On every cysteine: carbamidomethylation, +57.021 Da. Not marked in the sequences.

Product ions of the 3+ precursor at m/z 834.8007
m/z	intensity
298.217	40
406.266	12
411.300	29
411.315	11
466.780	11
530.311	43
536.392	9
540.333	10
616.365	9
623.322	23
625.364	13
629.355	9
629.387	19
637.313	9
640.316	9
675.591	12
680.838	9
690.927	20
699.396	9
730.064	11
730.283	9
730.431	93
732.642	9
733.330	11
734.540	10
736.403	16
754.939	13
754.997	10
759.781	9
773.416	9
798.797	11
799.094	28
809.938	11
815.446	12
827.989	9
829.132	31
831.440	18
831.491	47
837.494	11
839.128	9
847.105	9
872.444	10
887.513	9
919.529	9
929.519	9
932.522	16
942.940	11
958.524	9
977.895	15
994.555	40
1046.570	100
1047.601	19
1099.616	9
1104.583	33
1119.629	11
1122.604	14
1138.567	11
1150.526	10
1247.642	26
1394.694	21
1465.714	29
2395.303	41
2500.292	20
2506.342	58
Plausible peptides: {"ALLLPVTKDQSTLQYTTVINQR": "90%"}
Chemical formula: C111H188N30O35
Theoretical neutral mass: 2501.3853 Da
Mass error: -2.0 ppm
Intensity explained: 44%
Bond coverage: 9 of 21
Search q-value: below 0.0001
Neutral mass: 2501.380 Da
Order not shown by the fragments: A1-L3, P5-Q10, S11-L13, I19-R22
Marked peaks:
m/z 298.217: b3
m/z 411.300: b4
m/z 530.311: y4
m/z 540.333: b10++
m/z 625.364: b12-H2O++
m/z 629.387: y5
m/z 690.927: b13++
m/z 730.431: y6
m/z 754.939: b14++
m/z 829.132: p-NH3+++
m/z 831.491: y7
m/z 994.555: y8
m/z 1046.570: y18++
m/z 1104.583: y9-H2O
m/z 1122.604: y9

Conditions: Sample species: Arabidopsis thaliana. Experimental condition: material: seedlings; time: 10 days; extract: anti-GFP immunoprecipitation. enzyme=trypsin. Note that the data were acquired on timsTOF Pro with CID fragmentation.